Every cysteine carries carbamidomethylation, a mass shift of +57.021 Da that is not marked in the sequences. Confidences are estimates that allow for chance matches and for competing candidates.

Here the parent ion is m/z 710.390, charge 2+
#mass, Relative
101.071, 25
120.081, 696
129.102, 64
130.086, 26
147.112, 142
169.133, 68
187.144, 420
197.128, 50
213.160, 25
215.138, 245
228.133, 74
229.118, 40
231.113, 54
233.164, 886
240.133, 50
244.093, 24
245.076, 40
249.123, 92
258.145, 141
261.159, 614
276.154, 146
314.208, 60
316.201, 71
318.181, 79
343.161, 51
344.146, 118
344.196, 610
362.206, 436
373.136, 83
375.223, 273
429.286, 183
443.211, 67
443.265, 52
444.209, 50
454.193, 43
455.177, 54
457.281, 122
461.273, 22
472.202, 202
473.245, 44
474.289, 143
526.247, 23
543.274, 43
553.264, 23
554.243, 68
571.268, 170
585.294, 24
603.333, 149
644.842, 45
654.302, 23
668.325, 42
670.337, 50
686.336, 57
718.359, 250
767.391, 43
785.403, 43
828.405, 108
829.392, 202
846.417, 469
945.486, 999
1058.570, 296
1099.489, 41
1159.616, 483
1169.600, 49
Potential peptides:
* LFTIVQDEVVEK: 99%
Mods: none | Chemical formula: C65H106N14O21 | Explained intensity: 87% | Cleavages seen: 10 of 11 | From protein: Glycolipid transfer protein domain-containing protein (CHLRE_12g519450v5, A0A2K3D402) | Location: 72-83 | Protein's organism: Chlamydomonas reinhardtii | Order not shown by the fragments: L1-F2
Annotation: 147.11 y1 +K | 276.15 y2 +E | 375.22 y3 +V | 474.29 y4 +V | 603.33 y5 +E | 718.36 y6 +D | 846.42 y7 +Q | 945.49 y8 +V | 473.25 y8 2+ | 1058.57 y9 +I | 1159.62 y10 +T | 261.16 b2 +LF | 362.21 b3 +T | 129.10 y1-H2O | 130.09 y1-NH3 | 258.15 y2-H2O | 828.41 y7-H2O | 829.39 y7-NH3 | 644.84 y11-H2O 2+ | 344.20 b3-H2O | 457.28 b4-H2O | 233.16 a2 | 187.14 int(TI-CO) | 197.13 int(TI-H2O) | 213.16 int(IV) | 215.14 int(TI) | 228.13 int(VQ) | 229.12 int(EV) | 231.11 int(FT-H2O) | 244.09 int(QD) | 245.08 int(DE) | 249.12 int(FT) | 314.21 int(TIV) | 343.16 int(VQD) | 344.15 int(DEV) | 373.14 int(QDE) | 443.21 int(DEVV) | 461.27 int(FTIV) | 472.20 int(VQDE) | 101.07 imm. Q | 120.08 imm. F

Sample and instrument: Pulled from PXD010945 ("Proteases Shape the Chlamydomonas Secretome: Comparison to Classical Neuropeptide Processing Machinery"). Species of origin: Chlamydomonas reinhardtii. Recorded for this sample: material: soluble secretome of mating gametes; extract: SDS-PAGE gel slice, tryptic digest. Protein cleavage by trypsin. Instrument of acquisition: Orbitrap Fusion.